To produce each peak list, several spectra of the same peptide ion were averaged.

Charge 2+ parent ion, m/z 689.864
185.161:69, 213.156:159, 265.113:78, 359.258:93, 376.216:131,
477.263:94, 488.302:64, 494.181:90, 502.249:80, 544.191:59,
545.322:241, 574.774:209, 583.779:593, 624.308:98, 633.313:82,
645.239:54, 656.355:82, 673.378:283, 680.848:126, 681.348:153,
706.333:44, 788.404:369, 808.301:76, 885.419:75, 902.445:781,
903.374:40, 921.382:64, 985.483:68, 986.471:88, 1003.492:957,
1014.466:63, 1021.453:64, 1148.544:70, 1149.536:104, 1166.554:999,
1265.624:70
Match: LVYTNDQGEIVK 99%
Chemical formula: C61H99N15O21 | Explained intensity: 94%
Labelled peaks:
359.26: y3
488.30: y4
545.32: y5
673.38: y6
788.40: y7
902.45: y8
1003.49: y9
502.25: y9²⁺
1166.55: y10
583.78: y10²⁺
1265.62: y11
633.31: y11²⁺
213.16: b2
376.22: b3
477.26: b4
706.33: b6
656.36: y6-NH3
885.42: y8-NH3
985.48: y9-H2O
986.47: y9-NH3
1148.54: y10-H2O
1149.54: y10-NH3
574.77: y10-H2O²⁺
624.31: y11-H2O²⁺
185.16: a2
680.85: p-H2O²⁺
681.35: p-NH3²⁺
265.11: internal-YT
494.18: internal-YTND

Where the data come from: Species sampled: Zea mays. Which fragmentation method? CID.